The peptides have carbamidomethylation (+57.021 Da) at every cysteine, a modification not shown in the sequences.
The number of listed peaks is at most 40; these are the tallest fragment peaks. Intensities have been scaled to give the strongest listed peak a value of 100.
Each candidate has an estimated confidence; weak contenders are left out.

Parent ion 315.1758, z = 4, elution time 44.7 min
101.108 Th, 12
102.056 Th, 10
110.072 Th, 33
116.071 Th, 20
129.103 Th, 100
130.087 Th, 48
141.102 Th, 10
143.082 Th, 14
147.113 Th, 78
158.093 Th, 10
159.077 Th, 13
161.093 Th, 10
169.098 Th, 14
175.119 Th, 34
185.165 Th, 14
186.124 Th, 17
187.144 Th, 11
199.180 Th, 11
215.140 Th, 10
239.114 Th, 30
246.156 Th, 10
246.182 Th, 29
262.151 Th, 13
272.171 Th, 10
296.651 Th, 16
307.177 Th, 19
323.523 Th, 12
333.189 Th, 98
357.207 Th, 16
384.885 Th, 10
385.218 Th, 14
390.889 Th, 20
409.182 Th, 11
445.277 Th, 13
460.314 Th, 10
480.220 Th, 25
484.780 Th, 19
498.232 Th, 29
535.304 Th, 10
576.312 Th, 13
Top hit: STTHNKETLVK
Confidence in the match: 0.99
Modifications: none; Chemical formula: C53H92N16O19; Calculated monoisotopic mass: 1256.6725 Da; Mass error: +1.3 ppm; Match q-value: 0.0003; Protein: RNA polymerase-associated protein CTR9 (CTR9, P89105); Location: 631-641; Organism: Saccharomyces cerevisiae; Order taken from the database: H4-E7, T8-L9
Peak assignments:
147.11  y1
246.18  y2
460.31  y4
484.78  y8(2+)
323.52  y8(3+)
535.30  y9(2+)
357.21  y9(3+)
390.89  y10(3+)
129.10  y1-H2O
130.09  y1-NH3
409.18  b4-H2O
161.09  a2
101.11  Imm-K
102.06  Imm-E
110.07  Imm-H

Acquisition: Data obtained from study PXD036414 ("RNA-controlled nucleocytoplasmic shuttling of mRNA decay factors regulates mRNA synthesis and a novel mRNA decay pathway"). organism=Saccharomyces cerevisiae. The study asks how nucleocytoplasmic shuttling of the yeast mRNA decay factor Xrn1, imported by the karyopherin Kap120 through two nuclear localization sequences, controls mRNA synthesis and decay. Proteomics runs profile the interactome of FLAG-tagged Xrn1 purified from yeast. Sample details: treatment: anti-FLAG pull-down (bait Xrn1-FLAG); extract: SDS-PAGE in-gel tryptic digest. For digestion, trypsin was used. Recorded with HCD fragmentation (instrument: Q Exactive).